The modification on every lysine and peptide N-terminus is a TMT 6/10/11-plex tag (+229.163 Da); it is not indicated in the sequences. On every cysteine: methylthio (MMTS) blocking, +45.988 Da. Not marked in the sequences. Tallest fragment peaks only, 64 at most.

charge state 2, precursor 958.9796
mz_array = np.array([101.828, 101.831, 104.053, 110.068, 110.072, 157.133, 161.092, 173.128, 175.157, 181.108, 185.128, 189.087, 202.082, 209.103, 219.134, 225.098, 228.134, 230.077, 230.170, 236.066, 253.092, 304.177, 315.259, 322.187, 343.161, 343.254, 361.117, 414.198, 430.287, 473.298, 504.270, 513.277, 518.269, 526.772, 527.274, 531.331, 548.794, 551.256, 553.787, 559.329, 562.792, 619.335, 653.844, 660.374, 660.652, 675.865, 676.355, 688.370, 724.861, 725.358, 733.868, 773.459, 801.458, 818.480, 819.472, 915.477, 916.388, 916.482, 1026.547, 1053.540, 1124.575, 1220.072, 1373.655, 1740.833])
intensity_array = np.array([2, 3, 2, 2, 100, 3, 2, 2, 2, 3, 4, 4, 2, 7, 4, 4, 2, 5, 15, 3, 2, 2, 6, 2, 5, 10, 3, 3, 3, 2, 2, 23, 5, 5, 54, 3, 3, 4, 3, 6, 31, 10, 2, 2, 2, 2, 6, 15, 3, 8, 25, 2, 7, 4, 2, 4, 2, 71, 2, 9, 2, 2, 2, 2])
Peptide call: ISEELDHALNDMTSI - 0.99
Intensity explained: 85%
Bond coverage: 12 of 14
Residues whose order the peaks leave open: M12-T13, S14-I15
Marked peaks:
ion	m/z
imm. M	104.053
imm. H	110.072
internal AL-CO	157.133
internal TS-CO	161.092
internal HA-CO	181.108
internal AL	185.128
internal TS	189.087
internal ND-CO	202.082
internal HA	209.103
y2	219.134
internal DH-CO	225.098
internal LN	228.134
internal ND	230.077
intact tag	230.170
internal DH	253.092
a1	315.259
internal HAL	322.187
internal LND	343.161
b1	343.254
internal NDM	361.117
internal ALND	414.198
b2	430.287
b7-H2O++	518.269
b7++	527.274
a3	531.331
b8-H2O++	553.787
b3	559.329
b8++	562.792
b9++	619.335
a4	660.374
b10++	676.355
b4	688.370
b11-H2O++	724.861
b11-NH3++	725.358
b11++	733.868
a5	773.459
b5	801.458
b6	916.482
b7	1053.540
b8	1124.575

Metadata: Sample from Oryctolagus cuniculus. Experimental condition: strain: New Zealand White; material: left ventricular myocardium; tmt channels: daunorubicin-treated and saline control, 3 animals each. Cleavage enzyme: trypsin. Fragmentation by HCD; spectra measured on Q Exactive.